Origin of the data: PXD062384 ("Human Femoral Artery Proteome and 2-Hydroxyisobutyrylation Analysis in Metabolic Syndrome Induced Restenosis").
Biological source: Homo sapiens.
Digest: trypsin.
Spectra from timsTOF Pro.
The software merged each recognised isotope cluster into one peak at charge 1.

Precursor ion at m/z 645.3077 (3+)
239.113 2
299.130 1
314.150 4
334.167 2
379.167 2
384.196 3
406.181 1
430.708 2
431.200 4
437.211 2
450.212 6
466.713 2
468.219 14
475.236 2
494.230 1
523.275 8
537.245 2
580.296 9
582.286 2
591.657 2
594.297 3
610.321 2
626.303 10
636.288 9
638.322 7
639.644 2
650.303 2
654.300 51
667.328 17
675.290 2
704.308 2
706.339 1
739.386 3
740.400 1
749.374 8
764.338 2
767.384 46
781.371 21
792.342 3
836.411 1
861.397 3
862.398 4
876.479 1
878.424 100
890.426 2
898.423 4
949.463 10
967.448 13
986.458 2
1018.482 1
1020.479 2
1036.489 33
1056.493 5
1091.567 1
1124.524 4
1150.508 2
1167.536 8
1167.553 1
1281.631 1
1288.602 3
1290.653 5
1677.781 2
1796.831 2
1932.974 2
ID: HTASAWLMSAPNSGPHNR (confidence 99%)
Formula: C82H124N28O25S | Calculated mass: 1932.9013 Da | Precursor error: -0.0 ppm | Bond coverage: 12 of 17 | Protein: N-acetylmuramoyl-L-alanine amidase (PGLYRP2, Q96PD5) | Position in protein: 48-65 | Protein's organism: Homo sapiens | Observed mass: 1932.901 Da | Order taken from the database: A3-A5, P15-R18
Annotation:
- 523.275: y4
- 580.296: y5
- 667.328: y6
- 334.167: y6^2+
- 781.371: y7
- 878.424: y8
- 949.463: y9
- 475.236: y9^2+
- 1036.489: y10
- 1167.536: y11
- 1796.831: y17
- 239.113: b2
- 468.219: b5
- 654.300: b6
- 767.384: b7
- 384.196: b7^2+
- 898.423: b8
- 1056.493: b10
- 650.303: y6-17
- 764.338: y7-17
- 861.397: y8-17
- 430.708: y8-18^2+
- 431.200: y8-17^2+
- 1018.482: y10-18
- 1150.508: y11-17
- 1677.781: y16-18
- 890.426: y17-17^2+
- 450.212: b5-18
- 636.288: b6-18
- 749.374: b7-18
- 967.448: b9-18
- 626.303: a6
- 739.386: a7
- 406.181: int(GPHN)